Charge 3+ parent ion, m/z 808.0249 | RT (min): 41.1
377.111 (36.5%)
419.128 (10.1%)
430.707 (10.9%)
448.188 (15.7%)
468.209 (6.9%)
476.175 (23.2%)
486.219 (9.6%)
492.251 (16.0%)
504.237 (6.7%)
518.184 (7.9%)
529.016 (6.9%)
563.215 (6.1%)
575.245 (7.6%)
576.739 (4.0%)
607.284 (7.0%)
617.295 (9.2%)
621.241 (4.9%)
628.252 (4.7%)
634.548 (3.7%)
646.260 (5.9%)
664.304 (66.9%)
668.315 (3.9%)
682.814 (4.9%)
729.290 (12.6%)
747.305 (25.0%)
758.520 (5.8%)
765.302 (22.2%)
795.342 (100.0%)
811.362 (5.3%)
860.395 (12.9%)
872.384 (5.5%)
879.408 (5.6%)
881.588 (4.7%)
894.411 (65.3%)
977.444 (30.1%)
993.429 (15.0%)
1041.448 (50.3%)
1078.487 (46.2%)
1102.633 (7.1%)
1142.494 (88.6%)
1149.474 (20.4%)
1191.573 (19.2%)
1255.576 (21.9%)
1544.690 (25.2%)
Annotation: -
Interpretation: not identified
Precursor neutral mass: 2421.053 Da

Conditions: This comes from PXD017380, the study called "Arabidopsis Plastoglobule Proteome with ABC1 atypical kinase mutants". Sample source (organism): Arabidopsis thaliana. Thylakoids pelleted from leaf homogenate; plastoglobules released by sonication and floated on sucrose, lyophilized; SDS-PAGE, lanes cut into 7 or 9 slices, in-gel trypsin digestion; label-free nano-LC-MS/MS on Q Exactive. Recorded for this sample: strain: Col-0; time: 2.5 weeks growth; medium: soil, 16 hour photoperiod. The protease used was trypsin. Run on Q Exactive.